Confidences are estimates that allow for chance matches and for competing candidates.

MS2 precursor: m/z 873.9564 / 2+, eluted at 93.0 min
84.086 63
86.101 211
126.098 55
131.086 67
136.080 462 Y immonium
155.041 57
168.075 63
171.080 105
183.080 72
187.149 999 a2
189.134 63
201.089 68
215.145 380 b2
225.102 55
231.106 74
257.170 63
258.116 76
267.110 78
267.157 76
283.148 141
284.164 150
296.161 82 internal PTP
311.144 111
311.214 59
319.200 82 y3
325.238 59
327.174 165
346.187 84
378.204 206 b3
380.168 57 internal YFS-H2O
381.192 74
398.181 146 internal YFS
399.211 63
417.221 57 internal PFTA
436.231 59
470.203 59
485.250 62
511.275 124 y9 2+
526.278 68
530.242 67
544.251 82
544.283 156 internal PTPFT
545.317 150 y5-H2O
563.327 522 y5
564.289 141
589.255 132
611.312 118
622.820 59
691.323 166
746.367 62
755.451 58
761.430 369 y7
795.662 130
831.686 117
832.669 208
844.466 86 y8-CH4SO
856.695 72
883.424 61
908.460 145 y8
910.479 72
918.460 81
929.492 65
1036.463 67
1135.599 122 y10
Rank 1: TLYFSNIM[Oxidation]PTPFTAK - 99%
Mods: oxidation on M8 | Formula: C82H123N17O23S | Theoretical neutral mass: 1745.8698 Da | Mass error: +16.2 ppm | Share of listed intensity explained: 50% | Backbone bonds with an ion: 8 of 14 | Precursor neutral mass: 1745.898 Da | Residues whose order the peaks leave open: T1-L2, F4-S5, P9-T10, P11-F12, T13-K15

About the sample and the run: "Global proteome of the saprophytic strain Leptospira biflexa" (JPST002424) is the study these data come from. The study catalogues the global proteome of the saprophytic spirochete Leptospira biflexa serovar Patoc strain Patoc 1 (Paris). It compares the proteome with that of pathogenic Leptospira interrogans by orthology analysis. The runs are gel sections of SDS-PAGE lanes of L. biflexa protein samples. Sample conditions: organism: Leptospira biflexa; strain: serovar Patoc strain Patoc 1 (Paris); fraction: gel section 9. The proteins were cleaved with trypsin. Spectrometer: Q Exactive.